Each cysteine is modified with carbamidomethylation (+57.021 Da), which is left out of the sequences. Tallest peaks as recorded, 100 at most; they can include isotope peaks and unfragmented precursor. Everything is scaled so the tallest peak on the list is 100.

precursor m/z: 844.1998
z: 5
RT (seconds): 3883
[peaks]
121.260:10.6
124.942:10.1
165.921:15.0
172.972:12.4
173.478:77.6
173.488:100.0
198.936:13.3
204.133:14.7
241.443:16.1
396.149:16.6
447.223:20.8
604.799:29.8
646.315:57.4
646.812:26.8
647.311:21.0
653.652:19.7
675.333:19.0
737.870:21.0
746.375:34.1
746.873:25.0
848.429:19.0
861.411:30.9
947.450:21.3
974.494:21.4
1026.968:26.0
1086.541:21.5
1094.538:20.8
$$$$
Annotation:
- y2, 204.133
- y4, 447.223
- y6, 675.333
- y7, 861.411
- y8, 974.494
- y19^2+, 1026.968
- b10, 1094.538
- b11^2+, 604.799
- b16^2+, 848.429
- b28^3+, 947.450
- b12-H2O^2+, 646.315
- b14-H2O^2+, 746.375
- b12-H2O^2+ isotope, 646.812
- b12-H2O^2+ 2nd isotope, 647.311
- b14-H2O^2+ isotope, 746.873
Proposed sequence: TNHIGHTGYLNTVTVSPDGSLCASGGKDGQAM[Oxidation]LWDLNEGK [probable, 90%]
Modified residues: oxidation on M32 | Chemical formula: C178H278N52O63S2 | Precursor mass error: +0.9 ppm | Matched intensity: 54% | Backbone bonds with an ion: 10 of 39 | Protein match: Small ribosomal subunit protein RACK1 (RACK1, P63244) | Observed mass: 4215.963 Da

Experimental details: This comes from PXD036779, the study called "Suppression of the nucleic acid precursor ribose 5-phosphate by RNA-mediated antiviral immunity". The sample comes from Homo sapiens. Sample details: strain: HEK293 (PKR suppressed); material: cells; time: 48 h after transfection; extract: GFP-Trap pull-down, tryptic digest. The digesting enzyme was trypsin. Mass spectrometer: Orbitrap Fusion.